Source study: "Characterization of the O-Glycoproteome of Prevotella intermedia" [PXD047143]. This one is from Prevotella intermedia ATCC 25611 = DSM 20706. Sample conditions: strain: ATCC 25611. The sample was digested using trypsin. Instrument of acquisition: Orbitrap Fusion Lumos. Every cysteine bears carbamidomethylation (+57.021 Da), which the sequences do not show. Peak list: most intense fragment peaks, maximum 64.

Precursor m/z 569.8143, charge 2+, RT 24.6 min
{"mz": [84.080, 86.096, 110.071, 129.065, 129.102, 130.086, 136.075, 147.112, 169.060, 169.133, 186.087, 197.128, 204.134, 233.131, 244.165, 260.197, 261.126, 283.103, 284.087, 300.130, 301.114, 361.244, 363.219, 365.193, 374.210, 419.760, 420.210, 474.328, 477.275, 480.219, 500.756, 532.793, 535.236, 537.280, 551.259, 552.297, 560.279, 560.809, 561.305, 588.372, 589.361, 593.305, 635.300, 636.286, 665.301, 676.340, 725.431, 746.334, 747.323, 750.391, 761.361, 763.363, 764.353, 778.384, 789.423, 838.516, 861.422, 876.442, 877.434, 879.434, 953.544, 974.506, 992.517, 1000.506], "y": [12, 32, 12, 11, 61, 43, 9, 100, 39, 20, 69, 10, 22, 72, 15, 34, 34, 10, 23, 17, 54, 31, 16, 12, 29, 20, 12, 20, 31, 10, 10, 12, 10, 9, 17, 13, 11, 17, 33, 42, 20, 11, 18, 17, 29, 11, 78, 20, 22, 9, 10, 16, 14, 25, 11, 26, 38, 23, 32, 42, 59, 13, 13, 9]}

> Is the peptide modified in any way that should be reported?
Yes. Modification list: deamidation on N3.

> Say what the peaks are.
{"y(1) +K": 147.112, "y(2) +I": 260.197, "y(3) +T": 361.244, "y(4) +I": 474.328, "y(5) +N": 588.372, "y(6) +H": 725.431, "y(6)²⁺": 363.219, "y(7) +L": 838.516, "y(7)²⁺": 419.760, "y(8) +N[Deamidated]": 953.544, "y(8)²⁺": 477.275, "b(2) +GQ": 186.087, "b(3) +N[Deamidated]": 301.114, "b(5) +LH": 551.259, "b(6) +N": 665.301, "b(7) +I": 778.384, "b(8) +T": 879.434, "b(9) +I": 992.517, "y(1)-H2O": 129.102, "y(1)-NH3": 130.086, "y(9)-NH3²⁺": 532.793, "b(2)-NH3": 169.060, "b(3)-H2O": 283.103, "b(3)-NH3": 284.087, "b(7)-NH3": 761.361, "b(8)-H2O": 861.422, "b(9)-H2O": 974.506, "a(7)": 750.391, "parent-H2O²⁺": 560.809, "parent-NH3²⁺": 561.305, "internal-LHN": 365.193, "internal-N[Deamidated]LHN": 480.219, "imm K-NH3": 84.080, "imm L/I": 86.096, "imm H": 110.071}

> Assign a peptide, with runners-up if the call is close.
GQN[Deamidated]LHNITIK (99%)

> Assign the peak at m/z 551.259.
The peak at m/z 551.259 is the ion b(5), which here means the first 5 residues (GQNLH), charge 1+.

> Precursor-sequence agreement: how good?
Theory gives m/z 569.8144; the error is then -0.2 ppm.